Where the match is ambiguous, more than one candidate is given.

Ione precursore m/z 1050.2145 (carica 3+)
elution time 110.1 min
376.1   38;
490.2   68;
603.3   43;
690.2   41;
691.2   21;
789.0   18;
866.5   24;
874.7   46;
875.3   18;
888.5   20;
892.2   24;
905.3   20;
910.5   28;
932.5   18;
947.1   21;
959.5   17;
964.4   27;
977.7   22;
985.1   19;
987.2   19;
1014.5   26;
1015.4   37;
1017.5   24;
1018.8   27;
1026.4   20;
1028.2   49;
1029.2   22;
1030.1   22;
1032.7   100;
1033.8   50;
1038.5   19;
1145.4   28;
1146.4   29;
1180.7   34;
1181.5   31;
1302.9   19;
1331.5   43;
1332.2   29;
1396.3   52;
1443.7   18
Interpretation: [Acetyl]-ASSAEGDEGTVVALAGVLQSGFQELSLNK[TMT6plex] (prob. 90%)
Mods: acetylation on the N-terminus and a TMT 6/10/11-plex tag on K29 | Calculated mass: 3147.6138 Da | Share of listed intensity explained: 38% | Cleavages seen: 12 of 28 | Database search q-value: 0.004 | Organism: Homo sapiens | Observed mass: 3147.622 Da | Residues whose order the peaks leave open: A1-E5, D7-E8, G9-T10, A13-L14, G16-Q23, E24-L25
Fragment assignments:
376.1	y_1
490.2	y_2
603.3	y_3
690.2	y_4
932.5	y_6
874.7	y_14²⁺
910.5	y_15²⁺
1180.7	y_21²⁺
1302.9	y_23²⁺
1331.5	y_24²⁺
947.1	b_10
1145.4	b_12
866.5	y_14-NH3²⁺ or y_14-H2O²⁺
691.2	y_4 iso1

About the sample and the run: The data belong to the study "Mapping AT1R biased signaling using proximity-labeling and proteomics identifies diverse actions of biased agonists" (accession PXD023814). Sample origin: Homo sapiens. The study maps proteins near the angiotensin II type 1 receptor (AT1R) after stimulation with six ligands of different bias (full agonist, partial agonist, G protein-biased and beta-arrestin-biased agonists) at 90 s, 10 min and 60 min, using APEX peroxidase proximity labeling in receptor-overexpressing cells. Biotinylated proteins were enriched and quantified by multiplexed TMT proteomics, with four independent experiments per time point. Conditions of this sample: material: cells (streptavidin-enriched proximity-labeled proteins); genotype: doxycycline-inducible AT1R-APEX overexpression; extract: biotin-streptavidin enrichment; method: TMT multiplexed labeling, Orbitrap. The protease used was trypsin. Fragmentation method: CID. Expect fragment mass errors of up to 0.5 m/z.